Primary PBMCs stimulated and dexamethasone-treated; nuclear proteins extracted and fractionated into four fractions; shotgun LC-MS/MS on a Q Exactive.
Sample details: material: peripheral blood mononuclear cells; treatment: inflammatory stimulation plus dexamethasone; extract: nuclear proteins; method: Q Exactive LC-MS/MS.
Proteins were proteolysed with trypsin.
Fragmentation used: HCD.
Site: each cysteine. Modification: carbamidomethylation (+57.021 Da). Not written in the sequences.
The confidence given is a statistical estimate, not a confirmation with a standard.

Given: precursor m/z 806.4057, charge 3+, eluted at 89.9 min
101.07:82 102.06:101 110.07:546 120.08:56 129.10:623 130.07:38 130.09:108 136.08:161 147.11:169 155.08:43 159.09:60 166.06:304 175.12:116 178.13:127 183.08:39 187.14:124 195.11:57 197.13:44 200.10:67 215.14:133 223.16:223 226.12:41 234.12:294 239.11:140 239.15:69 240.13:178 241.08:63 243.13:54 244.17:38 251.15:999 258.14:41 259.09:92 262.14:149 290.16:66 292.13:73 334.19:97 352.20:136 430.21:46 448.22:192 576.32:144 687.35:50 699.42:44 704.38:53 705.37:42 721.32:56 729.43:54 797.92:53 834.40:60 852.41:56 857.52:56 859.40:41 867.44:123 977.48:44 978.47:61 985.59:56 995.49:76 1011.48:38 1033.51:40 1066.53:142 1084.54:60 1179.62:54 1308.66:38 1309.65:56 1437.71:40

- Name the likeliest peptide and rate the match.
  1. LHTLEEEKEELAQYQKWDK	0.99

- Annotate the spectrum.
  147.11 = y1 +K; 262.14 = y2 +D; 448.22 = y3 +W; 576.32 = y4 +K; 867.44 = y6 +YQ; 995.49 = y7 +Q; 1066.53 = y8 +A; 1179.62 = y9 +L; 1308.66 = y10 +E; 1437.71 = y11 +E; 1033.51 = y16 2+; 251.15 = b2 +LH; 352.20 = b3 +T; 852.41 = b7; 129.10 = y1-H2O; 130.09 = y1-NH3; 430.21 = y3-H2O; 687.35 = y5-NH3; 977.48 = y7-H2O; 978.47 = y7-NH3; 334.19 = b3-H2O; 834.40 = b7-H2O; 223.16 = a2; 187.14 = internal TL-CO; 197.13 = internal TL-H2O; 200.10 = internal AQ; 215.14 = internal TL; 239.11 = internal HT; 240.13 = internal EK-H2O; 241.08 = internal EE-H2O; 243.13 = internal LE; 258.14 = internal EK; 259.09 = internal EE; 292.13 = internal QY; 101.07 = imm Q; 102.06 = imm E; 110.07 = imm H; 136.08 = imm Y; 159.09 = imm W; 1309.65 = y10 isotope

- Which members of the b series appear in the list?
  b2, b3 and b7.

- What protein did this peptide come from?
  Structural maintenance of chromosomes protein 3 (SMC3, Q9UQE7), residues 200 to 218.

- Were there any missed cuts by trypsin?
  Count: 2. Location: after K8 and K16.

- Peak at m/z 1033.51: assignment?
  m/z 1033.51, ion y16 2+, the last 16 residues (LEEEKEELAQYQKWDK), charge 2+.